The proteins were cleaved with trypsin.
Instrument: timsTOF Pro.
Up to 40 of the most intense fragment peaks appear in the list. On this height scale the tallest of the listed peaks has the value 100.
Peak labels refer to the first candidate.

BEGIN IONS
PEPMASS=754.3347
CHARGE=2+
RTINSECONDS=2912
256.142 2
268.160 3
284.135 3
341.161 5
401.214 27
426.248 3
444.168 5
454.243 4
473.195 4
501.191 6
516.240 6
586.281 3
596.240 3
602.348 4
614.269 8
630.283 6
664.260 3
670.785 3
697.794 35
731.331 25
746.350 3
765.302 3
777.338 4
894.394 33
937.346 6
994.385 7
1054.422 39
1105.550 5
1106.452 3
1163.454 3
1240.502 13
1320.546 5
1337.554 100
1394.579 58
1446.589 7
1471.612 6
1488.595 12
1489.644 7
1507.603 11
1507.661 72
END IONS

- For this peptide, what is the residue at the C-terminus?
  R = arginine.

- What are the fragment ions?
  401.214 = y3 +PER, 516.240 = y4 +D, 630.283 = y5 +N, 731.331 = y6 +T, 894.394 = y7 +Y, 1054.422 = y8 +C(+57.02), 1240.502 = y9 +W, 1337.554 = y10 +P, 1394.579 = y11 +G, 697.794 = y11 2+, 454.243 = b4, 614.269 = b5 +C(+57.02), 777.338 = b6 +Y, 426.248 = a4, 586.281 = a5, 1507.661 = prec, 341.161 = internal GPW, 444.168 = internal PWC(+57.02), 501.191 = internal GPWC(+57.02)

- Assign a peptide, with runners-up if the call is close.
  IGPWC(+57.02)YTNDPER, 99%

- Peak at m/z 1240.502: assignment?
  The annotation at m/z 1240.502 is y9, which stands for the last 9 residues (WCYTNDPER), charge 1+.

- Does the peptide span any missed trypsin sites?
  Zero.